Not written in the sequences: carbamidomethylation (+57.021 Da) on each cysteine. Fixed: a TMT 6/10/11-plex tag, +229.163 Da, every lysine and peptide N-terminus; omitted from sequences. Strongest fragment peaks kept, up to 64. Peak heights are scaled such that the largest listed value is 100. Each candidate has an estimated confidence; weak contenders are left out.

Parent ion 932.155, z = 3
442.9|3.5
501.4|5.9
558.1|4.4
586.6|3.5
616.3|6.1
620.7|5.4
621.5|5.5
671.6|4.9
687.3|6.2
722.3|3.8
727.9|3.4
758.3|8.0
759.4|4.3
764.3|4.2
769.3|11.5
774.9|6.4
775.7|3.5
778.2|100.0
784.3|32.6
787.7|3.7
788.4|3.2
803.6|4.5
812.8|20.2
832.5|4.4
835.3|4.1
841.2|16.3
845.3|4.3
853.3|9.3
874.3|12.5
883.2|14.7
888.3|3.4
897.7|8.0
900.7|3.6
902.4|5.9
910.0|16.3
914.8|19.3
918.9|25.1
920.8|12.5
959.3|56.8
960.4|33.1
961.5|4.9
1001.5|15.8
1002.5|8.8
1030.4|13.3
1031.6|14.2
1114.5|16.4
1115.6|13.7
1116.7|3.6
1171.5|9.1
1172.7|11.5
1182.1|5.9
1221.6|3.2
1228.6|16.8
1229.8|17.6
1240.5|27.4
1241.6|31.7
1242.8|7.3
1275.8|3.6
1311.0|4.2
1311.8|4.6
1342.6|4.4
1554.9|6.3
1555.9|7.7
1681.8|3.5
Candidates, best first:
1) DSLAAASGVLGGPQTPLAPEEETQAR - 99%
Modifications: only the fixed ones | Calculated monoisotopic mass: 2793.4348 Da | Cleavages seen: 14 of 25 | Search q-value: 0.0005 | Protein's organism: Homo sapiens | Order taken from the database: D1-S2, L3-A4, P13-T15, P16-L17, P19-E20, E21-R26
Fragment ions:
442.9|3.5 (none)
501.4|5.9 (none)
558.1|4.4 (none)
586.6|3.5 (none)
616.3|6.1 (b4)
620.7|5.4 (y11++)
621.5|5.5 (none)
671.6|4.9 (none)
687.3|6.2 (b5)
722.3|3.8 (none)
727.9|3.4 (none)
758.3|8.0 (b6)
759.4|4.3 (b6 M+1)
764.3|4.2 (none)
769.3|11.5 (b15-H2O++ or b15-NH3++)
774.9|6.4 (y14-H2O++)
775.7|3.5 (none)
778.2|100.0 (b15++)
784.3|32.6 (y14++)
787.7|3.7 (none)
788.4|3.2 (none)
803.6|4.5 (none)
812.8|20.2 (y15++)
832.5|4.4 (none)
835.3|4.1 (none)
841.2|16.3 (y16++)
845.3|4.3 (b7)
853.3|9.3 (none)
874.3|12.5 (none)
883.2|14.7 (b17++)
888.3|3.4 (none)
897.7|8.0 (y17++)
900.7|3.6 (none)
902.4|5.9 (b8)
910.0|16.3 (none)
914.8|19.3 (none)
918.9|25.1 (b18++)
920.8|12.5 (none)
959.3|56.8 (y8)
960.4|33.1 (y8 M+1)
961.5|4.9 (none)
1001.5|15.8 (b9)
1002.5|8.8 (b9 M+1)
1030.4|13.3 (y9)
1031.6|14.2 (b20++)
1114.5|16.4 (b10)
1115.6|13.7 (b10 M+1)
1116.7|3.6 (none)
1171.5|9.1 (b11)
1172.7|11.5 (none)
1182.1|5.9 (y24++)
1221.6|3.2 (none)
1228.6|16.8 (b12)
1229.8|17.6 (none)
1240.5|27.4 (y11)
1241.6|31.7 (none)
1242.8|7.3 (none)
1275.8|3.6 (none)
1311.0|4.2 (none)
1311.8|4.6 (none)
1342.6|4.4 (none)
1554.9|6.3 (none)
1555.9|7.7 (none)
1681.8|3.5 (none)

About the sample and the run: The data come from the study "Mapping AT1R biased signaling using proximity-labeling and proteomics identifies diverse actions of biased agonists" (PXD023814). The sample analysed here came from Homo sapiens. Recorded for this sample: material: cells (streptavidin-enriched proximity-labeled proteins); genotype: doxycycline-inducible AT1R-APEX overexpression; extract: biotin-streptavidin enrichment; method: TMT multiplexed labeling, Orbitrap. Enzyme used for proteolysis: trypsin. Frag. method: CID. Fragments were measured at unit resolution, so match them within 0.5 m/z.